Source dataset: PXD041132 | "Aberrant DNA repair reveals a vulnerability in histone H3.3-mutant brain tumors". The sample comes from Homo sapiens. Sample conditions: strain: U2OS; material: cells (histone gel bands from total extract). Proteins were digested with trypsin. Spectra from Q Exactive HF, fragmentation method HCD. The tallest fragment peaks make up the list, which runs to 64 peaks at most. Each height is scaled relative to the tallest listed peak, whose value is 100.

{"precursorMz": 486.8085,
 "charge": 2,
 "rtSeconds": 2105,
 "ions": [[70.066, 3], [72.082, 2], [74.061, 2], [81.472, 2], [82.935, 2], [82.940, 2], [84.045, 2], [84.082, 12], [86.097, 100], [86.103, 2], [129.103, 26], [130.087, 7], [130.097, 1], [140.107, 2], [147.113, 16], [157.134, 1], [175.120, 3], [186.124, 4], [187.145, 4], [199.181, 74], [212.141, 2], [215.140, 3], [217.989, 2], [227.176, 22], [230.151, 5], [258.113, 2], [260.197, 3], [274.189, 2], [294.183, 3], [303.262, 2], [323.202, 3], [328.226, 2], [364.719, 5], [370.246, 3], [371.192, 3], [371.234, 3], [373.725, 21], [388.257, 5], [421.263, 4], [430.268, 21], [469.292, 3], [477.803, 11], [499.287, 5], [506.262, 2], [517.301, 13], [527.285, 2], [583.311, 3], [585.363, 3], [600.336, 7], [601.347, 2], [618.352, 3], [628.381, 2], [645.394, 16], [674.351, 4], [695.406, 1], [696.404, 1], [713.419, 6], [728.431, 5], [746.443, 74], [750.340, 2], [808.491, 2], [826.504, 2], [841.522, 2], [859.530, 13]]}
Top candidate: LLTKEQLK
Estimated probability: 0.99
Alternatives: n/a
Mods: none
Formula: C44H81N11O13
Monoisotopic mass: 971.6015 Da
Error: +0.9 ppm
Intensity explained: 88%
Backbone bonds with an ion: 7 of 7
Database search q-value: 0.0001
Source protein: Serpin H1 (SERPINH1, P50454)
Location: 284-291
Measured neutral mass: 971.602 Da
Assigned peaks: immonium T = 74.061 | immonium E-H2O = 84.045 | immonium K-NH3 = 84.082 | immonium L/I = 86.097 | y1-H2O = 129.103 | y1-NH3 = 130.087 | y1 = 147.113 | internal LT-CO = 187.145 | a2 = 199.181 | internal TK-H2O = 212.141 | internal LT = 215.140 | b2 = 227.176 | internal TK = 230.151 | y2 = 260.197 | y5++ = 323.202 | b3 = 328.226 | y6-H2O++ = 364.719 | y3-H2O = 370.246 | internal EQL = 371.192 | y3-NH3 = 371.234 | y6++ = 373.725 | y3 = 388.257 | y7-H2O++ = 421.263 | y7++ = 430.268 | p-H2O++ = 477.803 | y4-H2O = 499.287 | y4 = 517.301 | b5 = 585.363 | y5 = 645.394 | b6-H2O = 695.406 | b6 = 713.419 | y6-H2O = 728.431 | y6 = 746.443 | b7-H2O = 808.491 | b7 = 826.504 | y7-H2O = 841.522 | y7 = 859.530